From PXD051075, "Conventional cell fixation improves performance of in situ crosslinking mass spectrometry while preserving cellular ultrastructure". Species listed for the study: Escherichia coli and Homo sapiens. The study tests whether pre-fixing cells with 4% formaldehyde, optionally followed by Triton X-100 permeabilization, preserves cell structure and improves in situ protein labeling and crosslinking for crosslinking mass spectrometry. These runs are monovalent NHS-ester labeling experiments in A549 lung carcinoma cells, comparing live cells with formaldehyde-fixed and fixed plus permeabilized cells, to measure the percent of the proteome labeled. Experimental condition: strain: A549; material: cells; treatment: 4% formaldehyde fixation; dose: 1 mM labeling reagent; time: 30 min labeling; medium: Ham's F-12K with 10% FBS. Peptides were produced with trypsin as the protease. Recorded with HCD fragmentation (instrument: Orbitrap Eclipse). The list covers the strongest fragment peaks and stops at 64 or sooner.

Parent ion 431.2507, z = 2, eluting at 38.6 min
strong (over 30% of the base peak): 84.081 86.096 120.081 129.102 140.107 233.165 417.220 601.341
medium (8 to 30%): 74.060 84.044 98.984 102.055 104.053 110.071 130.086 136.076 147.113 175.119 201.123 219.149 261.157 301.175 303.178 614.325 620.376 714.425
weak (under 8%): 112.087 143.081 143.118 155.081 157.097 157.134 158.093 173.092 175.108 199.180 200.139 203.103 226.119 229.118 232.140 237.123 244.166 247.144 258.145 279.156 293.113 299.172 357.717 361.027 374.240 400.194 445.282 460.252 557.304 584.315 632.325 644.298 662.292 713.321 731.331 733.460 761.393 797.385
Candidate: FLK[Propionyl]NAGR
Confidence in the match: 90%
Elemental formula: C39H64N12O10
Explained intensity: 46%
Interpreted peaks:
- 86.096: immonium L/I
- 112.087: immonium R-NH3
- 120.081: immonium F
- 158.093: y1-NH3
- 175.119: y1
- 232.140: y2
- 233.165: a2
- 261.157: b2
- 299.172: internal-K[Propionyl]N
- 301.175: y5²⁺
- 303.178: y3
- 357.717: y6²⁺
- 400.194: y4-NH3
- 417.220: y4
- 445.282: b3
- 584.315: y5-NH3
- 601.341: y5
- 714.425: y6